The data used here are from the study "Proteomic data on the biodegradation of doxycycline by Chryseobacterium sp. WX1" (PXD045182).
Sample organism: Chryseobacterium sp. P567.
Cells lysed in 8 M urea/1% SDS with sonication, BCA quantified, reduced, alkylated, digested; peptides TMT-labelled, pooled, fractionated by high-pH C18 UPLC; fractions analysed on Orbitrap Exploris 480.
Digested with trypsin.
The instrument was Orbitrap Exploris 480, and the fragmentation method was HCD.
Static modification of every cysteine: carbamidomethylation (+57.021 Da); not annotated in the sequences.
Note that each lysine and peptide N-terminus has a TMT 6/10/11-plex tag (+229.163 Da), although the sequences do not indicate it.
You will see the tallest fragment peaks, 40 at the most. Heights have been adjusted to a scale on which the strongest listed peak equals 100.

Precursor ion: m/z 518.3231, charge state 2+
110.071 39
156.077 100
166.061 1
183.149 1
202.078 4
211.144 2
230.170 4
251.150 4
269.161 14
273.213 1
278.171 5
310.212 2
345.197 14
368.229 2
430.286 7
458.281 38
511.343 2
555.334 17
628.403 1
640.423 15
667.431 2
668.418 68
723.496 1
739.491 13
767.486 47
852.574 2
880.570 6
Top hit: DLPIVIH
Probability: 0.99
Modified residues: only the fixed ones | Elemental formula: C46[13C]4H83N10[15N]O12 | Calculated monoisotopic mass: 1034.6327 Da | Matched intensity: 95% | Bonds covered: 6 of 6 | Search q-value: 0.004 | Peptide ends: one end was not made by the enzyme | Order not fixed by the main ion series: none
Fragment ions:
imm(H) 110.071
y1 156.077
internal LP-CO 183.149
internal LP 211.144
whole tag 230.170
y2-H2O 251.150
y2 269.161
internal PIV 310.212
b1 345.197
y3 368.229
a2 430.286
b2 458.281
b3 555.334
a4 640.423
b4 668.418
a5 739.491
b5 767.486
a6 852.574
b6 880.570